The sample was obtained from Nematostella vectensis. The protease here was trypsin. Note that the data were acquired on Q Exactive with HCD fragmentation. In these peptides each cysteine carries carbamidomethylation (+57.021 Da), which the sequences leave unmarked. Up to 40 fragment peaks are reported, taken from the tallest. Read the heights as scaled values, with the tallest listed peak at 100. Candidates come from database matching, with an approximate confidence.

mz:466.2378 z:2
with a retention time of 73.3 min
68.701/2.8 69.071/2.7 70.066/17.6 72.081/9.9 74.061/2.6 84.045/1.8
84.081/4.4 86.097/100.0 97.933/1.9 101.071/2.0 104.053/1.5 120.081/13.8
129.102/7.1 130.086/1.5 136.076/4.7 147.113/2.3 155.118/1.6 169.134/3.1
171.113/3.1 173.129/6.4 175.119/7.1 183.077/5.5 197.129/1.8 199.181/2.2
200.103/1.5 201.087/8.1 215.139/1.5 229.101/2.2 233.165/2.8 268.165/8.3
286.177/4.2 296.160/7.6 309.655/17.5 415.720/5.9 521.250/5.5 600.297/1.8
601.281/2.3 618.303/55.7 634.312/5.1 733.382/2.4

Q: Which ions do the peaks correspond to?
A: 86.097 [Imm-L/I] | 618.303 [y5+] | 70.066 [Imm-P] | 309.655 [y5++] | 201.087 [b2+] | 296.160 [b3-H2O+] | 175.119 [y1+] | 183.077 [b2-H2O+] | 521.250 [y4+] | 286.177 [a3+] | 601.281 [y5-NH3+] | 101.071 [Imm-Q] | 600.297 [y5-H2O+] | 84.045 [Imm-Q-NH3] | 104.053 [Imm-M]

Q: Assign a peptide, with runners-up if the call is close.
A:
* [Acetyl]-ASIPSMQR (prob. 0.98)

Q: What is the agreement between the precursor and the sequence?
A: The calculated value is m/z 466.2369, and the resulting error is +1.9 ppm.

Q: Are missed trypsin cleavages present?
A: Missed cleavages: none.

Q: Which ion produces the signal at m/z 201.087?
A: The peak at m/z 201.087 is b2+: the first 2 residues (AS), charge 1+.